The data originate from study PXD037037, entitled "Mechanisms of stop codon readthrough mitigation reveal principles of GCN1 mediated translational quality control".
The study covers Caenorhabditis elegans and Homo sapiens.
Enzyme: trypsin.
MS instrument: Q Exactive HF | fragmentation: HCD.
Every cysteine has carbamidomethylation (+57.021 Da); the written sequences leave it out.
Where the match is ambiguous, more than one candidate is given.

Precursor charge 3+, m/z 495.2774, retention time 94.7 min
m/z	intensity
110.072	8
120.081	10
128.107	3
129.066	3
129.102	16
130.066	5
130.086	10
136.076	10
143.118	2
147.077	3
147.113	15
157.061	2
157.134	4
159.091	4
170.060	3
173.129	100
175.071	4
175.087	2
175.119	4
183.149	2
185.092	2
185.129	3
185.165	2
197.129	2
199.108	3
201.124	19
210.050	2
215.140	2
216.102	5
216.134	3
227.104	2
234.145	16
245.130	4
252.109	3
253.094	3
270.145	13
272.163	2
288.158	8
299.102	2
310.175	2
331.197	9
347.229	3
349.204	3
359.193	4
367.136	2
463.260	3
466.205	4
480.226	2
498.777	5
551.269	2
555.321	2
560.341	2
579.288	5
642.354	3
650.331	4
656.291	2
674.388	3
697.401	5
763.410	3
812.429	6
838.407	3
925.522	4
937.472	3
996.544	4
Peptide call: SLSSLALDHNVISK (prob. 99%)
Mods: none
Formula: C64H110N18O22
Precursor mass error: +4.1 ppm
Intensity explained: 71%
Cleavages seen: 11 of 13
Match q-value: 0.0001
Source protein: P-granule-associated novel protein 1 (pan-1, Q9U3A0)
Organism: Caenorhabditis elegans
Order not fixed by the main ion series: S1-L2, N10-V11
Fragment assignments: 110.07 immonium H, 129.10 y1-H2O, 130.09 y1-NH3, 147.08 int. SS-CO, 147.11 y1, 157.06 int. SS-H2O, 157.13 int. LA-CO, 173.13 a2, 175.07 int. SS, 185.13 int. LA, 201.12 b2, 215.14 y4-NH3^2, 216.13 y2-H2O, 234.15 y2, 252.11 int. HN, 253.09 int. DH, 270.15 b3-H2O, 272.16 y5-NH3^2, 288.16 b3, 347.23 y3, 349.20 y6^2, 359.19 int. SSLA, 367.14 int. DHN, 463.26 y8^2, 466.21 int. DHNV, 498.78 y9^2, 555.32 y10^2, 560.34 y5, 642.35 y12^2, 697.40 y6, 812.43 y7, 996.54 y9